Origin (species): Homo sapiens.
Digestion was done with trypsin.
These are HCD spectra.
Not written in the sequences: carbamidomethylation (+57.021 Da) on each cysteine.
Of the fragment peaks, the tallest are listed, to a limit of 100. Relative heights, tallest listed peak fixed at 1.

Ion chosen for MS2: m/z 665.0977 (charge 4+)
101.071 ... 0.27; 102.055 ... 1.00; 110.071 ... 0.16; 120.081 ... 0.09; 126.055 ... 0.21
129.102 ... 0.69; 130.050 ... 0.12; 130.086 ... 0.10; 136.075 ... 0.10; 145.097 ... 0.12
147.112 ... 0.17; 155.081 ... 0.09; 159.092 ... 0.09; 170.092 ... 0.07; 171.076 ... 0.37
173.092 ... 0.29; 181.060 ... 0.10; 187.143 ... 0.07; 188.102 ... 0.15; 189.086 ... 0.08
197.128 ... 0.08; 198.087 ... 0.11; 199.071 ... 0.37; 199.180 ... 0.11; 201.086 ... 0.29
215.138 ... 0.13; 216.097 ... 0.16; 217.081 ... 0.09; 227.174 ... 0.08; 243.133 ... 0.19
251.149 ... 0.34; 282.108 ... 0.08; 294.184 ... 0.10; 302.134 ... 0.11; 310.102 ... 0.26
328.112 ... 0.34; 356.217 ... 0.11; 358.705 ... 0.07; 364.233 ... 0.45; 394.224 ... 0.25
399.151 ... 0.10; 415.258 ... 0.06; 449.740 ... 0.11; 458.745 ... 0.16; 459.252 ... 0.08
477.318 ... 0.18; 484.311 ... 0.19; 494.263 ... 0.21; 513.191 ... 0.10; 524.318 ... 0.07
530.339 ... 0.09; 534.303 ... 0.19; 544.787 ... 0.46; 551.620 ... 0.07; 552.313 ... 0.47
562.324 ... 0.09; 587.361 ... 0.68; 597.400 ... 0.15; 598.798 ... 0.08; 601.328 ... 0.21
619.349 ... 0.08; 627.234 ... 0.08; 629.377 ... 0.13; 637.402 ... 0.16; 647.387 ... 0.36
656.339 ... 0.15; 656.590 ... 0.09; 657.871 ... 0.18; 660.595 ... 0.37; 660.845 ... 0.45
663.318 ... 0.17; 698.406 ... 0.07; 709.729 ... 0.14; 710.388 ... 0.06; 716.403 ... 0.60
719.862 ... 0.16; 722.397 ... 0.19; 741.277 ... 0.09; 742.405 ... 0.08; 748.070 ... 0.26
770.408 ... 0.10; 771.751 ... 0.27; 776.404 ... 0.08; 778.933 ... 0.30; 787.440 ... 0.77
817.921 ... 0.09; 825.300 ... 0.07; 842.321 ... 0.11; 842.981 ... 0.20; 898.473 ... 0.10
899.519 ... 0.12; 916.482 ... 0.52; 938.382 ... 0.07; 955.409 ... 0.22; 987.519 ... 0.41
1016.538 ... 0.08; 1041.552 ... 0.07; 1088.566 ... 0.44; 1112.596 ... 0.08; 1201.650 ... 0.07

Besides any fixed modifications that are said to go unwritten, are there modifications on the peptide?
No reportable modification.

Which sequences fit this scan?
1. QSEADNNTLKLELITAEAEGNRLK	near certain

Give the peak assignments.
ion	m/z
a1	101.071
E immonium	102.055
y1-18	129.102
y1-17	130.086
int. TA-28	145.097
y1	147.112
int. TA-18	155.081
int. TA	173.092
int. TL-28	187.143
a2	188.102
int. SE-28	189.086
int. TL-18	197.128
b2-18	198.087
b2-17	199.071
int. LI-28	199.180
int. EA	201.086
int. TL	215.138
b2	216.097
int. SE	217.081
int. LI	227.174
int. LE	243.133
y5^2	294.184
int. TAE	302.134
b3-17	328.112
int. LEL	356.217
y6^2	358.705
y7^2	394.224
b4-17	399.151
y8-18^2	449.740
y8^2	458.745
int. LKLE	484.311
y9^2	494.263
b5-18	513.191
y4	530.339
y10^2	544.787
y15^3	562.324
y5	587.361
b11-18^2	598.798
y11^2	601.328
b6-18	627.234
y12^2	657.871
precursor-18^4	660.595
precursor-17^4	660.845
b12-18^2	663.318
y19^3	709.729
y6	716.403
b13-18^2	719.862
y13^2	722.397
b7-18	741.277
y20^3	748.070
y7-17	770.408
y21^3	771.751
b14-18^2	776.404
y14^2	778.933
y7	787.440
b8-18	842.321
y15^2	842.981
y8-18	898.473
y16^2	899.519
y8	916.482
b9-18	955.409
y9	987.519
y10	1088.566
y20-18^2	1112.596
y11	1201.650